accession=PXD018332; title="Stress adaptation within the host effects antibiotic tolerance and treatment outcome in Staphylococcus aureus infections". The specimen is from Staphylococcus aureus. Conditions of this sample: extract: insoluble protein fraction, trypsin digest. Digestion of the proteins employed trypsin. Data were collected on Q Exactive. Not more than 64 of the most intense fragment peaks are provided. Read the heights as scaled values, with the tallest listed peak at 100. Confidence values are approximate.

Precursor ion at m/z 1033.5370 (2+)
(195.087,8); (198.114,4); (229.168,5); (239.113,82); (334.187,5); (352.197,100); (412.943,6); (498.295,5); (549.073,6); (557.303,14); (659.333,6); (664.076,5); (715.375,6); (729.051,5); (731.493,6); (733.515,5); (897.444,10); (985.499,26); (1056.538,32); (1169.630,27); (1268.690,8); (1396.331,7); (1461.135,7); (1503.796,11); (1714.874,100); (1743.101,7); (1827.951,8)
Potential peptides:
1) THIPDSFVIAGNVGTPEGVR - fairly high
Modifications: none; Backbone bonds with an ion: 8 of 19; Order taken from the database: T1-H2, P4-F7, G11-V13, G14-T15, P16-R20
Interpreted peaks:
(195.087,8) (unknown); (198.114,4) (unknown); (229.168,5) (unknown); (239.113,82) (b2); (334.187,5) (b3-H2O); (352.197,100) (b3); (412.943,6) (unknown); (498.295,5) (unknown); (549.073,6) (unknown); (557.303,14) (y5); (659.333,6) (unknown); (664.076,5) (unknown); (715.375,6) (y7); (729.051,5) (unknown); (731.493,6) (unknown); (733.515,5) (unknown); (897.444,10) (b8); (985.499,26) (y10); (1056.538,32) (y11); (1169.630,27) (y12); (1268.690,8) (y13); (1396.331,7) (unknown); (1461.135,7) (unknown); (1503.796,11) (unknown); (1714.874,100) (y17); (1743.101,7) (unknown); (1827.951,8) (y18)